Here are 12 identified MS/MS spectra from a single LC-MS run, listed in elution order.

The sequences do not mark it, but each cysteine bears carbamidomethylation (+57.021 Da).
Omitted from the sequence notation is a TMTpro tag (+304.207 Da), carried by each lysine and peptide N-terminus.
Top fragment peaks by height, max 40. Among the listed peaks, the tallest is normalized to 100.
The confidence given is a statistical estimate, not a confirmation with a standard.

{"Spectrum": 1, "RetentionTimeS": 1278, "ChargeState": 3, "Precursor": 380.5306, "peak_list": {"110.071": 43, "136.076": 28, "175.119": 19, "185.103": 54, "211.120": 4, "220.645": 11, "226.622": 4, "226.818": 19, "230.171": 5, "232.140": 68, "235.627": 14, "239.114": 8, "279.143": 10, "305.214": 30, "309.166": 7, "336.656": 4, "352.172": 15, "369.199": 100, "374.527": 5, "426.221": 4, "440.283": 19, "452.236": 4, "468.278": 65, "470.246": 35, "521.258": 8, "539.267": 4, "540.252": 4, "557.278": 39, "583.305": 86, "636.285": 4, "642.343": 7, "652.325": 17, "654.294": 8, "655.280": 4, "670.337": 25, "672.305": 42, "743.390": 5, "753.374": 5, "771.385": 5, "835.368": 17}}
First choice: YDSTHGR - 0.99
Annotated peaks: 110.07 = imm. H, 136.08 = imm. Y, 175.12 = y1, 185.10 = y3^2, 211.12 = int. TH-CO, 226.62 = y4-H2O^2, 232.14 = y2, 235.63 = y4^2, 239.11 = int. TH, 279.14 = y5^2, 305.21 = whole tag, 336.66 = y6^2, 352.17 = y3-NH3, 369.20 = y3, 374.53 = precursor-H2O^3, 440.28 = a1, 452.24 = y4-H2O, 468.28 = b1, 470.25 = y4, 539.27 = y5-H2O, 540.25 = y5-NH3, 557.28 = y5, 583.31 = b2, 642.34 = a3, 652.33 = b3-H2O, 654.29 = y6-H2O, 655.28 = y6-NH3, 670.34 = b3, 672.31 = y6, 743.39 = a4, 753.37 = b4-H2O, 771.39 = b4

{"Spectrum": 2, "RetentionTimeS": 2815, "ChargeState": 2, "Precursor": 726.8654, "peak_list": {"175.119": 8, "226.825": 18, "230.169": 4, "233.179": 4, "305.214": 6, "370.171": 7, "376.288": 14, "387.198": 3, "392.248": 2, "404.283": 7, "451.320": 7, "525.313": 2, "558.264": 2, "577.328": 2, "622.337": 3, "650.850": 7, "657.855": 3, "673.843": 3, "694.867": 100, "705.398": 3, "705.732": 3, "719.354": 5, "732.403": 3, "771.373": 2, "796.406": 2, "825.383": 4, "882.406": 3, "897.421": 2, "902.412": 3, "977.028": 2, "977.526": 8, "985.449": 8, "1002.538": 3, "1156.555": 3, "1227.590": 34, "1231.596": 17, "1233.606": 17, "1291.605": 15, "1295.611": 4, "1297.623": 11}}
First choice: VM[Oxidation]MNVGNPDR - 0.85; or VMM[Oxidation]NVGNPDR - 0.05
Too few site-determining ions to place the modification firmly.
Annotated peaks, assuming the first: 175.12 = y1, 305.21 = whole tag, 370.17 = y3-NH3, 376.29 = a1, 387.20 = y3, 404.28 = b1, 558.26 = y5, 694.87 = precursor-CH4SO^2, 732.40 = b4-CH4SO, 771.37 = y7, 796.41 = b4, 902.41 = y8, 985.45 = y9-CH4SO, 1002.54 = b7-CH4SO

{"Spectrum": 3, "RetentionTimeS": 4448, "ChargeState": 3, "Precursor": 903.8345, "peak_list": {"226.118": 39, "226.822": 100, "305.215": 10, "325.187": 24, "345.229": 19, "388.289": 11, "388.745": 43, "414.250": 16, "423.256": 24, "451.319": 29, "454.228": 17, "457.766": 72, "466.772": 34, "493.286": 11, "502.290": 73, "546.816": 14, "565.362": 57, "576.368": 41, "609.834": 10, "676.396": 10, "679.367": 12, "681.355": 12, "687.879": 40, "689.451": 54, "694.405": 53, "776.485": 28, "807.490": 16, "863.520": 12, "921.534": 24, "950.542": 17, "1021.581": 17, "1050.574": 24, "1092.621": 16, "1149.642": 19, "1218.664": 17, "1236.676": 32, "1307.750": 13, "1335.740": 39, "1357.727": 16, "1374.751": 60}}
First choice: TGLLSSSAASGVPQVENLENK - 0.99
Annotated peaks: 226.12 = int. PQ, 305.22 = whole tag, 325.19 = int. VPQ, 451.32 = y1, 454.23 = int. PQVE, 565.36 = y2, 576.37 = b3, 676.40 = y3-H2O, 679.37 = y9-NH3^2, 681.36 = int. PQVENL, 687.88 = y9^2, 689.45 = b4, 694.41 = y3, 776.49 = b5, 807.49 = y4, 863.52 = b6, 921.53 = y5, 950.54 = b7, 1021.58 = b8, 1050.57 = y6, 1092.62 = b9, 1149.64 = y7, 1218.66 = b11-H2O, 1236.68 = b11, 1307.75 = a12, 1335.74 = b12, 1357.73 = y9-NH3, 1374.75 = y9

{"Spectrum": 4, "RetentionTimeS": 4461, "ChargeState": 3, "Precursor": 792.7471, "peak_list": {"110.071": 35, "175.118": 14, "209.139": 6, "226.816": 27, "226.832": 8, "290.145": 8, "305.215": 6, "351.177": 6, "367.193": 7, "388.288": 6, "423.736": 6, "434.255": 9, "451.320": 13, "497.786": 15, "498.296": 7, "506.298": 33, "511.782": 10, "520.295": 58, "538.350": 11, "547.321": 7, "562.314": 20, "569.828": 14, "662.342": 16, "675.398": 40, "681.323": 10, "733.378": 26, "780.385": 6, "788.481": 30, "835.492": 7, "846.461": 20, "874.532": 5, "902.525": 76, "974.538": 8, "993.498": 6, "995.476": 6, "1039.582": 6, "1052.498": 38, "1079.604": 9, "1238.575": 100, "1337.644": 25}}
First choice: EQLLNHVWGTNVYVEDR - 0.99
Annotated peaks: 110.07 = imm. H, 175.12 = y1, 290.15 = y2, 305.22 = whole tag, 351.18 = int. NHV, 434.26 = b1, 511.78 = b6-NH3^2, 520.30 = b6^2, 562.31 = b2, 569.83 = b7^2, 675.40 = b3, 681.32 = y5, 780.39 = y6, 788.48 = b4, 874.53 = a5, 902.53 = b5, 995.48 = y8, 1039.58 = b6, 1052.50 = y9, 1238.58 = y10, 1337.64 = y11

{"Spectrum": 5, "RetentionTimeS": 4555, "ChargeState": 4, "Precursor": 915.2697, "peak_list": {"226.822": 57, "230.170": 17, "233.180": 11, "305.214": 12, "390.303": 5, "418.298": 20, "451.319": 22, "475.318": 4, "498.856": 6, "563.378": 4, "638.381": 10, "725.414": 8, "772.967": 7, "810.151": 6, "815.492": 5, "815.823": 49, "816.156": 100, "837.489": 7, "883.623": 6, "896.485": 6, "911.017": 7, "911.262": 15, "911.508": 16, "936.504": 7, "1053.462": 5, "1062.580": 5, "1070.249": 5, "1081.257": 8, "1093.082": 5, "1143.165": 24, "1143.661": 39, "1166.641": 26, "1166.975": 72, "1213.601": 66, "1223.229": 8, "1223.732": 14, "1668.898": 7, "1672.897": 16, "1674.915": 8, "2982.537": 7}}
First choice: LGYSGNTTDPKEIEAAYNELKK - 0.99
Annotated peaks: 305.21 = whole tag, 390.30 = a1, 418.30 = b1, 451.32 = y1, 475.32 = b2, 498.86 = y3^2, 563.38 = y4^2, 638.38 = b3, 725.41 = b4, 772.97 = y8^2, 815.82 = y13^3, 816.16 = y13^3 isotope, 837.49 = y9^2, 883.62 = y2, 896.49 = b6, 911.02 = precursor-NH3^4, 911.26 = precursor-NH3^4 isotope, 911.51 = precursor-NH3^4 2nd isotope, 936.50 = b12^2, 1093.08 = b15^2, 1213.60 = b9, 1223.23 = y13^2, 1223.73 = y13^2 isotope

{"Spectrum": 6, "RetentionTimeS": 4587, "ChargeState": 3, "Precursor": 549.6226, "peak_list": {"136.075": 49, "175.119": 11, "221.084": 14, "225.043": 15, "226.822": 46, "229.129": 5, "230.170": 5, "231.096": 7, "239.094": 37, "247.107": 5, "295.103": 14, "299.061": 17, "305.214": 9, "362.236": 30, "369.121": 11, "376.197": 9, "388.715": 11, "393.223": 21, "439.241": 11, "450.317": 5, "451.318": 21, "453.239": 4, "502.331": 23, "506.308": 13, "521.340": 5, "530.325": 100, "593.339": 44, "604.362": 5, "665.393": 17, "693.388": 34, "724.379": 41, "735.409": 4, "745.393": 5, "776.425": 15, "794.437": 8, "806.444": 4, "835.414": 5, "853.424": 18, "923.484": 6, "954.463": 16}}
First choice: GPAYTEMSLFAR - 0.99
Annotated peaks: 136.08 = imm. Y, 175.12 = y1, 229.13 = y2-NH3, 231.10 = int. TE, 305.21 = whole tag, 362.24 = b1, 376.20 = y3-NH3, 393.22 = y3, 502.33 = a3, 506.31 = y4, 530.33 = b3, 593.34 = y5, 665.39 = a4, 693.39 = b4, 724.38 = y6, 776.43 = b5-H2O, 794.44 = b5, 835.41 = y7-H2O, 853.42 = y7, 923.48 = b6, 954.46 = y8

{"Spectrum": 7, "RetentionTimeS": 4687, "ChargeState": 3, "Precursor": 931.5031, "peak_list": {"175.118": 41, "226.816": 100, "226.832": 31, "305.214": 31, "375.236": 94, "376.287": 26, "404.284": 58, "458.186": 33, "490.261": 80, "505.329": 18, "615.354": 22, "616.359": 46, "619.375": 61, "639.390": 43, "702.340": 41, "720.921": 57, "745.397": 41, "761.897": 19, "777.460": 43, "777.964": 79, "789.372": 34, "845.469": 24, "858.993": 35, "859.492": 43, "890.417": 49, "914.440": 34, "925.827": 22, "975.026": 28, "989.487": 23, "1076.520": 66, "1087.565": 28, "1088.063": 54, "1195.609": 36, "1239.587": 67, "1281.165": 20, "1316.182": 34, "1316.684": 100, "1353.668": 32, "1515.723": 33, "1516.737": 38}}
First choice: VTNPEKYLYSVTSPDDSLR - 0.99
Annotated peaks: 175.12 = y1, 305.21 = whole tag, 375.24 = y3, 376.29 = a1, 404.28 = b1, 490.26 = y4, 505.33 = b2, 619.38 = b3, 639.39 = b6^2, 702.34 = y6, 720.92 = b7^2, 777.46 = b8^2, 777.96 = b8^2 isotope, 789.37 = y7, 845.47 = b5, 858.99 = b9^2, 859.49 = b9^2 isotope, 890.42 = y8, 925.83 = precursor-NH3^3, 989.49 = y9, 1076.52 = y10, 1087.57 = y16^2, 1088.06 = y16^2 isotope, 1239.59 = y11, 1515.72 = y13, 1516.74 = y13 isotope

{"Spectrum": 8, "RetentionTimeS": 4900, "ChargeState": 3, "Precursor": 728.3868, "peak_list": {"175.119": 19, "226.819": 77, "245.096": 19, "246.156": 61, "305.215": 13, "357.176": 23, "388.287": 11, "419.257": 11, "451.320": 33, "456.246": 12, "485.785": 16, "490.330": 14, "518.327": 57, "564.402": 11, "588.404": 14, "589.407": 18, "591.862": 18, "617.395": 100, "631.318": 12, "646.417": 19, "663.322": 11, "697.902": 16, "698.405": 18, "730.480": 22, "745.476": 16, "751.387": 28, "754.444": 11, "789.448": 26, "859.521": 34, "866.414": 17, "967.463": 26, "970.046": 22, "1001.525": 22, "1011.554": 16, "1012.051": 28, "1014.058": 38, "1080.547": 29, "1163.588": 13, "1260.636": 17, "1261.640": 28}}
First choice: GGVVIEPM[Oxidation]LTDQWYVR - 0.99
Annotated peaks: 175.12 = y1, 305.22 = whole tag, 419.26 = b2, 490.33 = a3, 518.33 = b3, 617.40 = b4, 730.48 = b5, 751.39 = y5, 859.52 = b6, 866.41 = y6, 967.46 = y7, 1080.55 = y8, 1163.59 = y9-CH4SO, 1260.64 = y10-CH4SO

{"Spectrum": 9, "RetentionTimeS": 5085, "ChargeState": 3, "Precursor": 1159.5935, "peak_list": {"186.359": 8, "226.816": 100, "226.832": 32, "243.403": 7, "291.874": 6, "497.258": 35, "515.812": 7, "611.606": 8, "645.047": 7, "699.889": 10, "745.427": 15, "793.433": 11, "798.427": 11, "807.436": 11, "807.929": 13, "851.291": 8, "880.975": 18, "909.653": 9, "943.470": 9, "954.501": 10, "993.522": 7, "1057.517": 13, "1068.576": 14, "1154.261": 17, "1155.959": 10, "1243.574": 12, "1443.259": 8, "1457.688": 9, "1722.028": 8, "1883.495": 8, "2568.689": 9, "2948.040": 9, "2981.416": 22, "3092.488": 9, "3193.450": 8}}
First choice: TADKDSATSQFFINVADNAFLDHGQR - 0.90
Annotated peaks: 497.26 = y4, 699.89 = b8^2, 798.43 = b10-H2O^2, 807.44 = b10^2, 880.98 = b11^2, 943.47 = y8, 954.50 = b12^2, 1057.52 = y9, 1243.57 = y11

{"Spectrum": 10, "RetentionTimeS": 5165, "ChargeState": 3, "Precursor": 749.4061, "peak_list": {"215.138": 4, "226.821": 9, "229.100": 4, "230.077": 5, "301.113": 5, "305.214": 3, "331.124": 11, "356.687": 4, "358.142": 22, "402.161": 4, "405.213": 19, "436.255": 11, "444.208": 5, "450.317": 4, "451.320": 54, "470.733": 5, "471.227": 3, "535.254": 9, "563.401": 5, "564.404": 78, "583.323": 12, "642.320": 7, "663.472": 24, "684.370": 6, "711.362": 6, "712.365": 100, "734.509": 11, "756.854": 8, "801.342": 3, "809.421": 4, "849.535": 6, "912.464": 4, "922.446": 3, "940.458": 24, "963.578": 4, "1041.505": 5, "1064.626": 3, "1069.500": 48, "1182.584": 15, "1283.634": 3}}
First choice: MFEPMELTNDAVIK - 0.99
Annotated peaks: 215.14 = int. LT, 229.10 = int. PM, 230.08 = int. ND, 301.11 = int. NDA, 305.21 = whole tag, 331.12 = int. TND, 358.14 = int. EPM, 402.16 = int. TNDA, 436.26 = b1, 444.21 = int. LTND, 451.32 = y1, 471.23 = int. PMEL, 564.40 = y2, 583.32 = b2, 663.47 = y3, 684.37 = a3, 712.37 = b3, 734.51 = y4, 809.42 = b4, 849.54 = y5, 912.46 = a5, 922.45 = b5-H2O, 940.46 = b5, 963.58 = y6, 1041.51 = a6, 1064.63 = y7, 1069.50 = b6, 1182.58 = b7, 1283.63 = b8

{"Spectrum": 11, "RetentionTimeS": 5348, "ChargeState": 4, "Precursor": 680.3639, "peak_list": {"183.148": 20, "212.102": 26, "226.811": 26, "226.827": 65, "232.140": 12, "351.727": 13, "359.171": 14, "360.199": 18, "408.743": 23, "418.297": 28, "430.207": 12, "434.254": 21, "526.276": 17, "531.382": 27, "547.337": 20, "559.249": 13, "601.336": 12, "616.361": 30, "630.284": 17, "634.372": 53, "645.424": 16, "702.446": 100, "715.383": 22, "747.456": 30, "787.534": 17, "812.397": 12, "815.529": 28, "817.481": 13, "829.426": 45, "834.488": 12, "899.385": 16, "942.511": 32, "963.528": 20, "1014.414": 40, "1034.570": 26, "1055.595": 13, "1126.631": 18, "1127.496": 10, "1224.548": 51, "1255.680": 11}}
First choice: EISLSEAPNFAEAIINNQIQGR - 0.99
Annotated peaks: 212.10 = int. PN, 232.14 = y2, 359.17 = int. PNF, 360.20 = y3, 430.21 = int. APNF, 434.25 = b1, 547.34 = b2, 559.25 = int. PNFAE, 601.34 = y5, 616.36 = b3-H2O, 630.28 = int. PNFAEA, 634.37 = b3, 715.38 = y6, 747.46 = b4, 812.40 = y7-NH3, 829.43 = y7, 834.49 = b5, 942.51 = y8, 963.53 = b6, 1034.57 = b7, 1055.60 = y9, 1126.63 = y10, 1255.68 = y11
Likely co-fragmented peptide: LLNGIPIDEEDFFGR [z=3] - 526.28 = y4, 531.38 = b2, 645.42 = b3, 702.45 = b4, 815.53 = b5, 899.39 = y7, 1014.41 = y8, 1127.50 = y9, 1224.55 = y10

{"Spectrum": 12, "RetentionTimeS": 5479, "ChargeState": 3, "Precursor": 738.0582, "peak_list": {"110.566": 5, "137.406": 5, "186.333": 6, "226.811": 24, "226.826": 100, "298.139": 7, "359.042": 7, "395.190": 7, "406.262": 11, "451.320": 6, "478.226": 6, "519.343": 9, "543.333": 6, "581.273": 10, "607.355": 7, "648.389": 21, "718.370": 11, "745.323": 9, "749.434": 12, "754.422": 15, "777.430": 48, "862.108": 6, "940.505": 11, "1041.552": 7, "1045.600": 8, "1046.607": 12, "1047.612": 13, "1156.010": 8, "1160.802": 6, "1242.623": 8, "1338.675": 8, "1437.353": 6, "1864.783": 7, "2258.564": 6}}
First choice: TLEEPPAETWFFLATR - 0.99
Annotated peaks: 298.14 = int. PAE, 395.19 = int. EPPA, 406.26 = b1, 519.34 = b2, 607.36 = y5, 648.39 = b3, 718.37 = y12^2, 749.43 = a4, 754.42 = y6, 777.43 = b4, 940.51 = y7, 1041.55 = y8, 1338.68 = y11

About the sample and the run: The digest was prepared with trypsin. Spectra from Orbitrap Fusion Lumos.